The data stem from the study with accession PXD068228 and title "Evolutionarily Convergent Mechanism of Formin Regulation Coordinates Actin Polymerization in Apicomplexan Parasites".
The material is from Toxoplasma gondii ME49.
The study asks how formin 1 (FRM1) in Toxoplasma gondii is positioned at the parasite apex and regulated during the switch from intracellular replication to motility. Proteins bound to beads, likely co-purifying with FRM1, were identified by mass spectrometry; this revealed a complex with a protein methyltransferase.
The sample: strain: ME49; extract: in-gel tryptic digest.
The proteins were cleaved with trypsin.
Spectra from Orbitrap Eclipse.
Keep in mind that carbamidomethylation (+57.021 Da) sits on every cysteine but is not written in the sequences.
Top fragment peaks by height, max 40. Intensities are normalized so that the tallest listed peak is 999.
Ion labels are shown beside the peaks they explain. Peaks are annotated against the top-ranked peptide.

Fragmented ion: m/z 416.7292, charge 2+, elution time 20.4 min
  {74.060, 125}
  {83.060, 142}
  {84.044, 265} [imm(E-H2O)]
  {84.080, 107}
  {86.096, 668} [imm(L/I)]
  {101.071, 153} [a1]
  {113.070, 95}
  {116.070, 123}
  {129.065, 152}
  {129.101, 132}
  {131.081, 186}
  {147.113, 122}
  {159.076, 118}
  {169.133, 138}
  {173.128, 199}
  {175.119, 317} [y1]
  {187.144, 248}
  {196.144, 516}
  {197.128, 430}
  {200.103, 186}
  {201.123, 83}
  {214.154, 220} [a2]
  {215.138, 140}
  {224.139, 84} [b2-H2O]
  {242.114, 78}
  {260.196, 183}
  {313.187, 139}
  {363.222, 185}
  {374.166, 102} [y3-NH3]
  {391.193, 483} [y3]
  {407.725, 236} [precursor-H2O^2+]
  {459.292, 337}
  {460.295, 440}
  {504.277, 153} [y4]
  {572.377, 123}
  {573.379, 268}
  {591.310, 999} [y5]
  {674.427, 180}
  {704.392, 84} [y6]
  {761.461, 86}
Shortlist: {"QISLSER": "99%"}
Mods: none
Chemical formula: C34H61N11O13
Precursor mass error: -1.4 ppm
Explained intensity: 42%
Backbone bonds with an ion: 5 of 6
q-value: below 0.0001
Stretches of unproven order: S5-E6